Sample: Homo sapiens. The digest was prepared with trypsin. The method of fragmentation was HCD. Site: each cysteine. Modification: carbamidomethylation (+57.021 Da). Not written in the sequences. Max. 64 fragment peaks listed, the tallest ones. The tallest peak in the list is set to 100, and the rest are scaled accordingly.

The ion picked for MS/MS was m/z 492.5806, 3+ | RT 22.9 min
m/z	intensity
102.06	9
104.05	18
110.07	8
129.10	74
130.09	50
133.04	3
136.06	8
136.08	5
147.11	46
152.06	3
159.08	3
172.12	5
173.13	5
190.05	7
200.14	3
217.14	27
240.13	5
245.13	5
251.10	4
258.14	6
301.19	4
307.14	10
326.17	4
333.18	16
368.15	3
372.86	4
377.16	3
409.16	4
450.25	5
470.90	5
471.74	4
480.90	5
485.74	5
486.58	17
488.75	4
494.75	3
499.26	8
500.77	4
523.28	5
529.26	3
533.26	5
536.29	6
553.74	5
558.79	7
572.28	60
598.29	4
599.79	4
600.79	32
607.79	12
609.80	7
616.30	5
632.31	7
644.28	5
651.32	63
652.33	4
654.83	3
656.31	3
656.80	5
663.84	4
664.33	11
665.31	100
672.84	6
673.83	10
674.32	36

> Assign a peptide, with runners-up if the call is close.
MIDRNLREDGEK - 0.99

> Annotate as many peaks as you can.
147.11 = y1, 333.18 = y3, 558.79 = y9(2+), 372.86 = y9(3+), 616.30 = y10(2+), 672.84 = y11(2+), 245.13 = b2, 450.25 = b7(2+), 572.28 = b9(2+), 600.79 = b10(2+), 665.31 = b11(2+), 129.10 = y1-H2O, 130.09 = y1-NH3, 258.14 = y2-H2O, 471.74 = y8-H2O(2+), 607.79 = y10-NH3(2+), 663.84 = y11-H2O(2+), 664.33 = y11-NH3(2+), 307.14 = b5-NH3(2+), 656.31 = b11-H2O(2+), 656.80 = b11-NH3(2+), 217.14 = a2, 486.58 = parent-H2O(3+), 499.26 = internal IDRN, 102.06 = imm. E, 104.05 = imm. M